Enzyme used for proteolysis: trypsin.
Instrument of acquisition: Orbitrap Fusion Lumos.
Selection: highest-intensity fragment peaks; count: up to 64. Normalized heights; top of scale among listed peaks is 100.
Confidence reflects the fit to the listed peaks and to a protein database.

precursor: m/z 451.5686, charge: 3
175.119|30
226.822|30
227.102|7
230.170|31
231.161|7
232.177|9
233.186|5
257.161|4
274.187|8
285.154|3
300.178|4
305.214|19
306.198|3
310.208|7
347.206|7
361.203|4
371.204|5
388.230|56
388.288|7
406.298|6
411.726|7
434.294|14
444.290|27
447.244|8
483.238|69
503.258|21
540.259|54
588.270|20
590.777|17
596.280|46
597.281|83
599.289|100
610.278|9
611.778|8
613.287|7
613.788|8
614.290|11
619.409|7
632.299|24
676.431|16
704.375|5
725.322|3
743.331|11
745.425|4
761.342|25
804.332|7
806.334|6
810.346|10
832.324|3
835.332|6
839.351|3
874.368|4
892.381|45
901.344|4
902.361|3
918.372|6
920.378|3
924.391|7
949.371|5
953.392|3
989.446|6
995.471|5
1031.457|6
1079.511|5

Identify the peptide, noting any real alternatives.
  [+304.2071]-RMEEDNVR | 99%

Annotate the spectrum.
* 175.12 = y(1)
* 231.16 = b(1)(2+)
* 257.16 = y(2)-NH3
* 274.19 = y(2)
* 305.21 = tag ion
* 361.20 = b(3)(2+)
* 371.20 = y(3)-NH3
* 388.23 = y(3)
* 483.24 = b(5)(2+)
* 503.26 = y(4)
* 540.26 = b(6)(2+)
* 614.29 = y(5)-H2O
* 632.30 = y(5)
* 704.38 = b(3)-NH3
* 743.33 = y(6)-H2O
* 761.34 = y(6)
* 874.37 = y(7)-H2O
* 892.38 = y(7)
* 1079.51 = b(6)

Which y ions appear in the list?
y1, y2, y3, y4, y5, y6 and y7.